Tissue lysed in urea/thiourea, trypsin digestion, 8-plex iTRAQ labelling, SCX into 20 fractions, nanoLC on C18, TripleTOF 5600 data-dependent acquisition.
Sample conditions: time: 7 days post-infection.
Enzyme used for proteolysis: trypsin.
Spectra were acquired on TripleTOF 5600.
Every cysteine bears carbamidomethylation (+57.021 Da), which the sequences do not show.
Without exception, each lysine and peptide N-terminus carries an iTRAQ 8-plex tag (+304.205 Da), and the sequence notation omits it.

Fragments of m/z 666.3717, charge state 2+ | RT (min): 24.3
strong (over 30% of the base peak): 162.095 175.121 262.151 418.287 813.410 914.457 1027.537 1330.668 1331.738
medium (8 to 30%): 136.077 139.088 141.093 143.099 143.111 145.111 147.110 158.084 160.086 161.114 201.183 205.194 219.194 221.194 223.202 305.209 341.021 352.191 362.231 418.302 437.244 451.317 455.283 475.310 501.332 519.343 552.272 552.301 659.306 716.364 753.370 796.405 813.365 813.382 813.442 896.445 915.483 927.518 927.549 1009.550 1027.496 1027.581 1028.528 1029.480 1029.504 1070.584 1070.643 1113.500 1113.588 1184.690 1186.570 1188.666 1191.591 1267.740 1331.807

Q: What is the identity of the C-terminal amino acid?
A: R (arginine).

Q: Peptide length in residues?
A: 9 residues long.

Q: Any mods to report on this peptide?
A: No, none.

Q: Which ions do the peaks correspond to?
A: y1 +R 175.121, y2 +S 262.151, y6 716.364, y7 +P 813.410, y8 +T 914.457, b1 +L 418.302, b2 +T 519.343, b7 1070.584, y8-18 896.445, b2-18 501.332, precursor 1331.738

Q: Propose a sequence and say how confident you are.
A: LTPPLEDSR
Confidence: high

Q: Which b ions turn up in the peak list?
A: b1, b2 and b7.